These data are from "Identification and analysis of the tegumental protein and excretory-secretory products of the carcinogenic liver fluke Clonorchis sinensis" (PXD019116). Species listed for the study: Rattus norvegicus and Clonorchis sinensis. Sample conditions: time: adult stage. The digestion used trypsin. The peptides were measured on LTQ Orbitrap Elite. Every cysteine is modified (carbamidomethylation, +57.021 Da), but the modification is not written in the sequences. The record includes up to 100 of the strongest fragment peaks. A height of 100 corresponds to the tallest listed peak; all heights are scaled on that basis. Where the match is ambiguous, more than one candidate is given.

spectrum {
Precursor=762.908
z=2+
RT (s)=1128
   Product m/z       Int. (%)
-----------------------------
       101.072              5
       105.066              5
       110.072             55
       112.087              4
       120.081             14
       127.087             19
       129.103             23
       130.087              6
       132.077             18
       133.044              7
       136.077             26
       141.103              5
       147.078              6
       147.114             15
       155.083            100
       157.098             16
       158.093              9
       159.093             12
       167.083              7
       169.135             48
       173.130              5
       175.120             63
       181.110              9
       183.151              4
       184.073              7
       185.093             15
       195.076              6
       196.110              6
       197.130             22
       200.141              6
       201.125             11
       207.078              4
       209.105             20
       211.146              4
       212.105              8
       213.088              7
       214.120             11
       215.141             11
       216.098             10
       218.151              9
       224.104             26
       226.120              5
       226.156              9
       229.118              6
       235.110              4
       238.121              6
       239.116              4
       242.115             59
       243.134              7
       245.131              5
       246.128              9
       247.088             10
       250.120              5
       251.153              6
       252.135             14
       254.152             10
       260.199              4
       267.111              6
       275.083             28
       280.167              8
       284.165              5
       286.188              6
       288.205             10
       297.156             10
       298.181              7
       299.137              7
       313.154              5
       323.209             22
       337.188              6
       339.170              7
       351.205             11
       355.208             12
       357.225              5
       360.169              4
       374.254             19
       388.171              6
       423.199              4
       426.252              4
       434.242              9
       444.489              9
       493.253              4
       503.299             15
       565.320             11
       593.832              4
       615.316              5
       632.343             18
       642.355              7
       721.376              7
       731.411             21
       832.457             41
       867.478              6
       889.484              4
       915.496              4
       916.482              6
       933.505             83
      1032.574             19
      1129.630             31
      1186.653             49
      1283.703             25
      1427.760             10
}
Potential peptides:
- PGSPGPVTTVEEAKR [99%]
Modified residues: none; Explained intensity: 62%; Bond coverage: 13 of 14; Observed mass: 1523.801 Da; Cleavage: one end was not made by the enzyme; Order taken from the database: A13-K14
Marked peaks:
  175.12 y1
  374.25 y3
  503.30 y4
  632.34 y5
  731.41 y6
  832.46 y7
  933.51 y8
  1032.57 y9
  1129.63 y10
  565.32 y10 2+
  1186.65 y11
  593.83 y11 2+
  1283.70 y12
  642.36 y12 2+
  1427.76 y14
  155.08 b2
  242.12 b3
  339.17 b4
  158.09 y1-NH3
  286.19 y2-NH3
  357.23 y3-NH3
  615.32 y5-NH3
  915.50 y8-H2O
  916.48 y8-NH3
  224.10 b3-H2O
  127.09 a2
  214.12 a3
  157.10 int SP-CO
  167.08 int SP-H2O
  169.14 int PV-CO
  173.13 int VT-CO
  185.09 int SP
  197.13 int PV
  200.14 int AK
  201.13 int VT
  229.12 int VE
  252.14 int PGP
  254.15 int GPV
  280.17 int PVT-H2O
  298.18 int PVT
  299.14 int GSPG
  351.21 int PGPV
  112.09 imm. R-NH3